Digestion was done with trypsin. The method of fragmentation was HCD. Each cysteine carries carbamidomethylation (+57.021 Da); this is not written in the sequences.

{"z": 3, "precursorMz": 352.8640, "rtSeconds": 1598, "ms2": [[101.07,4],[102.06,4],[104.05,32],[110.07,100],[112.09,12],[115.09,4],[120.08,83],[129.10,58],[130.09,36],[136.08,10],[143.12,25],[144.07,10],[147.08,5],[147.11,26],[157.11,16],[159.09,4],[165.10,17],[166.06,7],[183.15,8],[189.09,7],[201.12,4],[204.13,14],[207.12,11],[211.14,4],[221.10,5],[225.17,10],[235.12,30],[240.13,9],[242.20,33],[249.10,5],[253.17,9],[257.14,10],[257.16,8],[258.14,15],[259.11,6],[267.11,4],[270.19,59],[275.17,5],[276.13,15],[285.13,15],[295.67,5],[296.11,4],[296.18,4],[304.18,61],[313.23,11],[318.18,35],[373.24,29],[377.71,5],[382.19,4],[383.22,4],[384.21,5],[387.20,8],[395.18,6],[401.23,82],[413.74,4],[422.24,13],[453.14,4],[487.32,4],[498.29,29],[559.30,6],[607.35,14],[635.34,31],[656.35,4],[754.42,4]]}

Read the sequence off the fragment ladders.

A precursor at m/z 352.8640 with charge 3+ means a neutral mass of 1055.570 Da.

We read the y series from the C-terminus, starting from water plus a proton (19.018):
y1 147.11: +128.09 = K
y2 275.17: +128.06 = Q
y3 422.24: +147.07 = F
y4 559.30: +137.06 = H
y5 656.35: +97.05 = P
Step from the last y ion to MH+: 400.23 = a gap, left open

Starting from a proton (1.007), the b series reads from the N-terminus:
b2 270.19: +269.18 = tentatively L/I + R, order unknown
b3 401.23: +131.04 = M
b4 498.29: +97.06 = P
b5 635.34: +137.05 = H
Subtracting water and the last b ion from MH+: 403.23 = a gap, left open

The steps fix [269.18 Da]MPHFQK, where a mass stands for residues that they leave open.

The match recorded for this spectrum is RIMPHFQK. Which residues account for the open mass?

RI weighs 269.185, for the gap of 269.18.
Whole peptide: calculated 1055.570 Da, measured 1055.570.

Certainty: 0.99
Interpreted peaks: imm Q 101.07; imm M 104.05; imm H 110.07; imm R-NH3 112.09; imm F 120.08; y1-H2O 129.10; y1-NH3 130.09; y1 147.11; b3 2+ 201.12; internal PH-CO 207.12; internal PH 235.12; a2 242.20; b2-NH3 253.17; internal HF-CO 257.14; y2-H2O 257.16; y2-NH3 258.14; b2 270.19; y2 275.17; internal FQ 276.13; internal HF 285.13; b5 2+ 318.18; a3 373.24; internal PHF 382.19; b3-H2O 383.22; b3-NH3 384.21; b3 401.23; y3 422.24; b4 498.29; y4 559.30; a5 607.35; b5 635.34; y5 656.35